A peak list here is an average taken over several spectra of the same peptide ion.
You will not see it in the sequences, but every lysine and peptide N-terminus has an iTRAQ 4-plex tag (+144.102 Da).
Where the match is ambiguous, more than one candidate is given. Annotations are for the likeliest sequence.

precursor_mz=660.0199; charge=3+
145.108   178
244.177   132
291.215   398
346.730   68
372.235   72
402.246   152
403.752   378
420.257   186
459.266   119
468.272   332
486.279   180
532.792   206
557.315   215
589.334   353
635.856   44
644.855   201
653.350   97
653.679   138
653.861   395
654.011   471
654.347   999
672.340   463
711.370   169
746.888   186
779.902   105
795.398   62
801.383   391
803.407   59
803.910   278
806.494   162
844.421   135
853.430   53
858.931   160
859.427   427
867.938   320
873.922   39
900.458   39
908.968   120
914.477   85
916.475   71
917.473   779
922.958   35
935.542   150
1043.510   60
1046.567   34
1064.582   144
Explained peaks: 291.215 is y1 +K, 420.257 is y2 +E, 346.730 is y3++ +K, 806.494 is y4 +N, 403.752 is y4++, 935.542 is y5 +E, 468.272 is y5++, 1064.582 is y6 +E, 532.792 is y6++, 589.334 is y7++ +I, 653.861 is y8++ +E, 711.370 is y9++ +D, 746.888 is y10++ +A, 803.910 is y11++ +N, 867.938 is y12++ +Q, 244.177 is b1 +V, 372.235 is b2 +Q, 486.279 is b3 +N, 557.315 is b4 +A, 672.340 is b5 +D, 801.383 is b6 +E, 1043.510 is b8 +IE, 779.902 is b11++ +ENK, 844.421 is b12++ +E, 402.246 is y2-H2O, 459.266 is y5-H2O++, 1046.567 is y6-H2O, 644.855 is y8-H2O++, 795.398 is y11-NH3++, 858.931 is y12-H2O++, 859.427 is y12-NH3++, 654.011 is p-H2O+++, 654.347 is p-NH3+++, 145.108 is intact tag
Call: VQNADEIEENKEK
Posterior probability: 0.99
Other candidates: none in contention
Mods: only the fixed ones; Cleavages seen: 12 of 12

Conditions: This one is from Plasmodium falciparum. Precursors were fragmented using HCD.